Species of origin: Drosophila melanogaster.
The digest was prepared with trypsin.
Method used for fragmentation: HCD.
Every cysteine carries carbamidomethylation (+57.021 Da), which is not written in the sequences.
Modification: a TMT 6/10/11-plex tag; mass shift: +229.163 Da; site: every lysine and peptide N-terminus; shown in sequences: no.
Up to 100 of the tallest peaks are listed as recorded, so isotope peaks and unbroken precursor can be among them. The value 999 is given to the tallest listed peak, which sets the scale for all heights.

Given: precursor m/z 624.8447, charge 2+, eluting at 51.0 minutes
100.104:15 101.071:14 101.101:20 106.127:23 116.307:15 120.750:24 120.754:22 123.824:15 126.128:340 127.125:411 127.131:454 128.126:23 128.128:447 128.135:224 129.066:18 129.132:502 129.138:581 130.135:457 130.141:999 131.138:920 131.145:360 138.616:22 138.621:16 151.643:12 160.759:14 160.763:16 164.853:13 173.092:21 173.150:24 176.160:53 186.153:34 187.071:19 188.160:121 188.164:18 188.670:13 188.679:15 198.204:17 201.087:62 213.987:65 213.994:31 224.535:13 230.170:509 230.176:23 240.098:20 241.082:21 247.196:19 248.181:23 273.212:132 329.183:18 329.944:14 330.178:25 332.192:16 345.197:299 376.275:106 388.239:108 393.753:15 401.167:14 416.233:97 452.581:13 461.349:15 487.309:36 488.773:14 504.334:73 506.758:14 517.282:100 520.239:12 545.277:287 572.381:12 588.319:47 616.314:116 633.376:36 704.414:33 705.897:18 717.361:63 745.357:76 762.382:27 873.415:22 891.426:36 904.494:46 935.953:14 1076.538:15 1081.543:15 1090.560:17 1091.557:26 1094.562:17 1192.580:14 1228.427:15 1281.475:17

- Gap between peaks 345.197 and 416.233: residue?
  A difference of 71.036 is observed; it matches alanine (A), residue mass 71.037.

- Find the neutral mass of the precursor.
  That works out to 1247.675 Da: (m/z − 1.00728) × 2.

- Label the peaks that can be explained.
  101.071: imm. Q
126.128: reporter
127.125: reporter
127.131: reporter
128.126: reporter
128.128: reporter
128.135: reporter
129.132: reporter
129.138: reporter
130.135: reporter
130.141: reporter
131.138: reporter
131.145: reporter
173.092: internal-AE-CO
201.087: internal-AE
230.170: tag ion
345.197: b1
376.275: y1
388.239: a2
401.167: internal-AEAE
416.233: b2
487.309: y2-NH3
504.334: y2
517.282: a3
545.277: b3
588.319: a4
616.314: b4
633.376: y3
704.414: y4
717.361: a5
745.357: b5
873.415: b6
904.494: y6

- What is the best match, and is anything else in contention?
  DAEAEQK - 99%

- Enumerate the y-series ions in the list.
  y1, y2, y3, y4 and y6.

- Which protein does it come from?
  Smallminded, isoform A (smid, Q9VS62), residues 521 to 527.

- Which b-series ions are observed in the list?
  b1, b2, b3, b4, b5 and b6.